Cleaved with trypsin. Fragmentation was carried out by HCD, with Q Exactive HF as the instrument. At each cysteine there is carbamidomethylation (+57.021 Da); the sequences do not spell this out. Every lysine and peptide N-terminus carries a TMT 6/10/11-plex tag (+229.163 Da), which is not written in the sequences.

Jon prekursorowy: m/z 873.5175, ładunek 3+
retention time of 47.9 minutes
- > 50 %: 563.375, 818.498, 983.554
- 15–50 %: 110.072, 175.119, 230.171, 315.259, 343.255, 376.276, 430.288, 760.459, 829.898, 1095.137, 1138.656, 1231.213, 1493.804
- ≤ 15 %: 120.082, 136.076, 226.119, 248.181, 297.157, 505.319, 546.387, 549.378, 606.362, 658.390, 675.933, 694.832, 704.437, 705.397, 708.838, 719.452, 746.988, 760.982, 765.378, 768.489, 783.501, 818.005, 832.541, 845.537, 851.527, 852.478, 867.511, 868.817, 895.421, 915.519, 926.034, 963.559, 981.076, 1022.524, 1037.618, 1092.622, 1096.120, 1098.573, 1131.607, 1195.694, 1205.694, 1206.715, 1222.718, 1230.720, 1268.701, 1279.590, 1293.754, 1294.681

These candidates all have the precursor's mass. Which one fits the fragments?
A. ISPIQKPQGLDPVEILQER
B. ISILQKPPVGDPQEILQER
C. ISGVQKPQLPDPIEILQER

The answer is A, ISPIQKPQGLDPVEILQER.

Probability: 99%
Peak assignments:
- y1+, 175.119
- PQ internal, 226.119
- whole tag, 230.171
- a1+, 315.259
- b1+, 343.255
- b2+, 430.288
- b6++, 563.375
- y5+, 658.390
- b8++, 675.933
- b9++, 704.437
- b10++, 760.982
- b5+, 768.489
- b11++, 818.498
- precursor-H2O+++, 867.511
- y14++, 926.034
- b14++, 981.076
- y8+, 983.554
- b15++, 1037.618
- y17++, 1095.137
- y9+, 1098.573
- y18++, 1138.656
- b18++, 1222.718
- y11+, 1268.701
- y13+, 1493.804
Likely interfering peptide: INPYMSSPCHIEMILTEK/3 at m/z 874.46, with y1+ 376.276, y2+ 505.319, y4+ 719.452, y5+ 832.541, b7+ 1022.524, y7+ 1092.622